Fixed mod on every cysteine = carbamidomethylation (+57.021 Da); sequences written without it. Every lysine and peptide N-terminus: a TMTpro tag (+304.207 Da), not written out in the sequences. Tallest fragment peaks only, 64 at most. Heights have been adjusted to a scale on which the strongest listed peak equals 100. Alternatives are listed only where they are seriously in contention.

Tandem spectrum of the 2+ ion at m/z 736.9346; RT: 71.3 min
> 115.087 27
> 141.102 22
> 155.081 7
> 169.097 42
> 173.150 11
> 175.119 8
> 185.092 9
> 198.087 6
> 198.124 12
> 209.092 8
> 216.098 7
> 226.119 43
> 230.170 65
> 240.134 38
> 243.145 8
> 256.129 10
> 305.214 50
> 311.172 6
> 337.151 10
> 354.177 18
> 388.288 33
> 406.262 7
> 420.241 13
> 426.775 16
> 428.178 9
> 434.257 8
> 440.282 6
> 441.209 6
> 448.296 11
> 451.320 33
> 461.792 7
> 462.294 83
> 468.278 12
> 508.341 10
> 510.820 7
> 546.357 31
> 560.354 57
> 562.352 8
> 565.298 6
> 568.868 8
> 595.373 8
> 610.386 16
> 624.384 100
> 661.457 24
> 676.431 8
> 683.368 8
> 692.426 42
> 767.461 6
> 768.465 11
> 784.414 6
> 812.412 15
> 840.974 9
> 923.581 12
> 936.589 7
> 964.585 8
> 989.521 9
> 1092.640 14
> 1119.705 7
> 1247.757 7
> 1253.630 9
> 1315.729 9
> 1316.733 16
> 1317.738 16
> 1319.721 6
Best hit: YSQEPIK [probable]
Monoisotopic mass: 1471.8532 Da
Mass error: +1.0 ppm
Share of listed intensity explained: 13%
Backbone bonds with an ion: 4 of 6
Protein match: U3 small nucleolar RNA-associated protein 15 homolog (UTP15, Q8TED0)
Taxon: Homo sapiens
Marked peaks: 305.21: whole tag, 440.28: a1, 451.32: y1, 468.28: b1, 661.46: y3, 683.37: b3, 784.41: a4, 812.41: b4

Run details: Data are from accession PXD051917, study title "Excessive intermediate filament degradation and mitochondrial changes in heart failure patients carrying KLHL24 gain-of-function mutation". Organism: Homo sapiens. The peptides come from proteins digested with trypsin. Instrument: Orbitrap Exploris 480, HCD.